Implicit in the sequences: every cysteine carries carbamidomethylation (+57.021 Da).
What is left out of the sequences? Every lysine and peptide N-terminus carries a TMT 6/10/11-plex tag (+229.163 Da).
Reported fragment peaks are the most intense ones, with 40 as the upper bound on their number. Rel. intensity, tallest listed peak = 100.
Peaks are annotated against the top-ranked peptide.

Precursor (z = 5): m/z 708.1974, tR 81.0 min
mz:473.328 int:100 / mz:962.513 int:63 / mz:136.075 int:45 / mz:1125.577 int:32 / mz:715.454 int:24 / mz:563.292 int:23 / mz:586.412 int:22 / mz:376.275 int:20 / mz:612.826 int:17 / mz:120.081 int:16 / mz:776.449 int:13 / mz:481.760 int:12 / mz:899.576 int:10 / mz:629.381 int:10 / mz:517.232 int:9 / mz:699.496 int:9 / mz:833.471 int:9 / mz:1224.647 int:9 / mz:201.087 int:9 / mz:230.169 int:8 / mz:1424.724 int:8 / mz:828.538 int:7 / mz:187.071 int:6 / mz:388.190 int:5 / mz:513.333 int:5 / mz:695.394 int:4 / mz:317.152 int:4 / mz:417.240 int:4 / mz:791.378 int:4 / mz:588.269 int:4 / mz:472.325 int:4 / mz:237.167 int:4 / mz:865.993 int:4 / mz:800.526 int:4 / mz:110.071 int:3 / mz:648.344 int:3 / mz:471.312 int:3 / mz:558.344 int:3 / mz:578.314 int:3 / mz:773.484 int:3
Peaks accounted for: 120.08 -> imm(F); 230.17 -> whole tag; 376.28 -> y1; 471.31 -> b3; 558.34 -> b4; 695.39 -> b9++; 865.99 -> b12++
Suggested sequence: AGLSLKDMDLIDVNEAFAPQFLSVQK, 0.60
Precursor neutral mass: 3535.951 Da
Apparently also in the isolation window: QLSAFGEYVAEILPK, 3+, precursor 708.41. Ions: 473.33 -> y2; 586.41 -> y3; 629.38 -> b4; 699.50 -> y4; 776.45 -> b5; 828.54 -> y5; 833.47 -> b6; 899.58 -> y6; 962.51 -> b7; 1125.58 -> b8; 1224.65 -> b9; 1424.72 -> b11

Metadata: In terms of species, the sample is from Mus musculus. Sample details: strain: C57BL/6N; sex: male and female mixed in TMT set. The digesting enzyme was trypsin. Instrument = Orbitrap Exploris 240; fragmentation = HCD.